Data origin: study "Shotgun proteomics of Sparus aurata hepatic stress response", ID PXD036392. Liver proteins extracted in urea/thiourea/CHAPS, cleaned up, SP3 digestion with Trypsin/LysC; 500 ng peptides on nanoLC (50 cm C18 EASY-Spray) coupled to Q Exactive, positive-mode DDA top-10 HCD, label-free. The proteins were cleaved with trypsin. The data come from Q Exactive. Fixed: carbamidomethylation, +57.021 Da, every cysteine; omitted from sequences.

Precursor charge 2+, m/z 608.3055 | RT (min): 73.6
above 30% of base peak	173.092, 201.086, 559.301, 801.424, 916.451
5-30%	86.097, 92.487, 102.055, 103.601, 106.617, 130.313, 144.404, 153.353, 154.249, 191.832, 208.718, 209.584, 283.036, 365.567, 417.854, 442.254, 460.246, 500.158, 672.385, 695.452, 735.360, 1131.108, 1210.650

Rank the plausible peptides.
AEVDELPGMVR
Reliability: 99%
Other candidates: none close

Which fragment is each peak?
y5 = 559.30; b2 = 201.09; a2 = 173.09; y8 = 916.45; y7 = 801.42; L/I immonium = 86.10; y6 = 672.39; E immonium = 102.06

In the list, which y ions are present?
y5, y6, y7 and y8.